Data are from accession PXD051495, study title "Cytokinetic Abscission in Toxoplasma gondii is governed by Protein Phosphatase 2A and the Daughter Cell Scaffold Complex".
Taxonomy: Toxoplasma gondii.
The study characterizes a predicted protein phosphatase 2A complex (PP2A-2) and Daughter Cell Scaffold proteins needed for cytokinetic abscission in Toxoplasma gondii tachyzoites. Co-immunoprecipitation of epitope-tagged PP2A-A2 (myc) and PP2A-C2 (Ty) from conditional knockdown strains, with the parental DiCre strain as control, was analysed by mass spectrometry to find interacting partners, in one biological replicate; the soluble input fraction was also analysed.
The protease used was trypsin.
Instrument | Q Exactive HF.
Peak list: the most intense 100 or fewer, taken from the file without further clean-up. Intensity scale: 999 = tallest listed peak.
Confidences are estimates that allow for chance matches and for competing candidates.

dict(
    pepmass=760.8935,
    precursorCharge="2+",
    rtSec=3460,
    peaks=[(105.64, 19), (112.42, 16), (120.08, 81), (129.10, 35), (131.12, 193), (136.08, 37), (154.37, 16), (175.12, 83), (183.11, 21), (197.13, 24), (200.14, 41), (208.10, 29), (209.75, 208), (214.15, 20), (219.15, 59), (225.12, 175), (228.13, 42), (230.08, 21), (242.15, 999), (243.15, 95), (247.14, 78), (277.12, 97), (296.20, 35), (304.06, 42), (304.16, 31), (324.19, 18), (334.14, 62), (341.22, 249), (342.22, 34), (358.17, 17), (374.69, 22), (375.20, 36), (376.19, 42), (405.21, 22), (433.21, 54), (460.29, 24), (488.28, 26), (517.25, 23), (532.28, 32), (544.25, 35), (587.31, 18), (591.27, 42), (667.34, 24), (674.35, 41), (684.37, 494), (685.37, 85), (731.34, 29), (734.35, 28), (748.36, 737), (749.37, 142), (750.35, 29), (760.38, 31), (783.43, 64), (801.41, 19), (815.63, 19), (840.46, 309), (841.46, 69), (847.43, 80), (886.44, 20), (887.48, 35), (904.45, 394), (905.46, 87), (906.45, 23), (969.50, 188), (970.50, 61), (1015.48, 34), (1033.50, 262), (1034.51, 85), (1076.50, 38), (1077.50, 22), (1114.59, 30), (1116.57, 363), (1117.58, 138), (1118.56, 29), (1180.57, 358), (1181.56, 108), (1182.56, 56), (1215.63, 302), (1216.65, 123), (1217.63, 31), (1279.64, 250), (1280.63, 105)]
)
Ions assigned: 175.12 (y1 +R); 304.16 (y2 +E); 748.36 (y6); 374.69 (y6²⁺); 847.43 (y7 +V); 904.45 (y8 +G); 1033.50 (y9 +E); 517.25 (y9²⁺); 1180.57 (y10 +F); 1279.64 (y11 +V); 242.15 (b2 +LQ); 341.22 (b3 +V); 488.28 (b4 +F); 674.35 (b6 +EG); 1118.56 (b10); 1217.63 (b11 +V); 587.31 (y5-CH4SO); 684.37 (y6-CH4SO); 731.34 (y6-NH3); 783.43 (y7-CH4SO); 840.46 (y8-CH4SO); 886.44 (y8-H2O); 969.50 (y9-CH4SO); 1015.48 (y9-H2O); 1116.57 (y10-CH4SO); 1215.63 (y11-CH4SO); 225.12 (b2-NH3); 324.19 (b3-NH3); 214.15 (a2); 460.29 (a4); 197.13 (int. VP); 200.14 (int. QV-CO); 219.15 (int. VF-CO); 228.13 (int. QV); 247.14 (int. VF); 277.12 (int. FE); 334.14 (int. FEG); 358.17 (int. VFE-H2O); 375.20 (int. QVF); 376.19 (int. VFE); 433.21 (int. VFEG); 120.08 (imm F); 243.15 (b2 13C); 342.22 (b3 13C); 685.37 (y6-CH4SO 13C); 749.37 (y6 13C); 841.46 (y8-CH4SO 13C); 905.46 (y8 13C); 906.45 (y8 13C2); 970.50 (y9-CH4SO 13C); 1034.51 (y9 13C); 1117.58 (y10-CH4SO 13C); 1181.56 (y10 13C); 1216.65 (y11-CH4SO 13C); 1280.63 (y11 13C)
Interpretation: LQVFEGVPTM[Oxidation]VER (0.99)
Mods: oxidation on M10 | Chemical formula: C67H109N17O21S | Monoisotopic mass: 1519.7705 Da | Error: +1.3 ppm | Explained intensity: 87% | Bonds covered: 9 of 12 | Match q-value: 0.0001 | Protein: Ribosomal protein RPL13A (RPL13A, A0A125YU06) | Protein's organism: Toxoplasma gondii | Observed mass: 1519.772 Da